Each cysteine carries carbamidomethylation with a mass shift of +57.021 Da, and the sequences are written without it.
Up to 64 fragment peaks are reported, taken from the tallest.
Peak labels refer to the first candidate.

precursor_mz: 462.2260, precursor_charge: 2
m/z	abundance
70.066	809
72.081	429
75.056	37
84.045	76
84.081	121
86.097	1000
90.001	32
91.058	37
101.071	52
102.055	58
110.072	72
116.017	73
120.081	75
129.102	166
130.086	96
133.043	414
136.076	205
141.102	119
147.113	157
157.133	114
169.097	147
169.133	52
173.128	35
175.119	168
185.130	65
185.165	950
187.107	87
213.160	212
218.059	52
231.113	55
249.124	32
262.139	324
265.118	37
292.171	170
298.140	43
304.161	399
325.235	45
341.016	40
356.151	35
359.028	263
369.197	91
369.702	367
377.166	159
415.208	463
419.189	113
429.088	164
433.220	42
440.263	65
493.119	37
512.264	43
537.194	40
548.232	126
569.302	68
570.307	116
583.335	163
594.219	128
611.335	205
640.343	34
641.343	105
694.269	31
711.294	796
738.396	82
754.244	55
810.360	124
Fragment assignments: 175.119 -> y1, 304.161 -> y2, 419.189 -> y3, 548.232 -> y4, 711.294 -> y5, 356.151 -> y5++, 810.360 -> y6, 213.160 -> b2, 694.269 -> y5-NH3, 185.165 -> a2, 72.081 -> immonium V, 84.045 -> immonium E-H2O, 86.097 -> immonium L/I, 102.055 -> immonium E, 136.076 -> immonium Y
Proposed sequence: LVYEDER
ID confidence: 0.99
Molecular formula: C40H62N10O15
Monoisotopic mass: 922.4396 Da
Error: -2.3 ppm
Intensity explained: 43%
Precursor neutral mass: 922.437 Da

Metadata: Organism of origin: Methylocystis hydrogenophila. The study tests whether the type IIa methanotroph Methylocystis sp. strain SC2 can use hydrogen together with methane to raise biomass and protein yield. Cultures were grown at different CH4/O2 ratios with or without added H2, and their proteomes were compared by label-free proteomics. Sample details: strain: SC2; material: cells. Digestion of the proteins employed trypsin. Acquisition instrument: Q Exactive.